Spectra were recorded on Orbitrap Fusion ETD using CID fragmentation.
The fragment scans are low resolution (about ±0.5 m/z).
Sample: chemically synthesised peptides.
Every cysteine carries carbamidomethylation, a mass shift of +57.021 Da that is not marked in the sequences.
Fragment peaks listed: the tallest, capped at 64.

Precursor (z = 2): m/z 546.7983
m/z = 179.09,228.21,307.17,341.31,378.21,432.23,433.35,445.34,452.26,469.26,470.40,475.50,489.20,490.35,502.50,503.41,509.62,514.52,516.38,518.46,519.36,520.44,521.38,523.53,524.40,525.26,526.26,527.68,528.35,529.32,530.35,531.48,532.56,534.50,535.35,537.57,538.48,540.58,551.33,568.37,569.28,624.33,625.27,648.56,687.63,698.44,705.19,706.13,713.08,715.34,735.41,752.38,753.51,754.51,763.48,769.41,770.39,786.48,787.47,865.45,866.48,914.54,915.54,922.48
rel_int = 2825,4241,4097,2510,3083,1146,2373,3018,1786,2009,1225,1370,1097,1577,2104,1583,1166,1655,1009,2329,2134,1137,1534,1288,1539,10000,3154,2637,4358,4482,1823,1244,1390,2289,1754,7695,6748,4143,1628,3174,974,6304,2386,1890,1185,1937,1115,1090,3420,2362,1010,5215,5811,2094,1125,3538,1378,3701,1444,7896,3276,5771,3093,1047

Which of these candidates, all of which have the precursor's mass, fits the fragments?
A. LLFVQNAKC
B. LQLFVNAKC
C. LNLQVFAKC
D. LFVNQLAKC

LNLQVFAKC, choice C. Matching b and y ions: 9 for A, 8 for B, 16 for C and 7 for D.

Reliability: near certain
Labelled peaks: 179.09 y1; 228.21 b2; 307.17 y2; 341.31 b3; 378.21 y3; 433.35 y7^2; 452.26 b4-NH3; 469.26 b4; 490.35 y8^2; 525.26 y4; 526.26 y4 13C; 537.57 parent-H2O^2; 551.33 b5-NH3; 568.37 b5; 569.28 b5 13C; 624.33 y5; 625.27 y5 13C; 698.44 b6-NH3; 715.34 b6; 735.41 y6-NH3; 752.38 y6; 786.48 b7; 787.47 b7 13C; 865.45 y7; 866.48 y7 13C; 914.54 b8; 915.54 b8 13C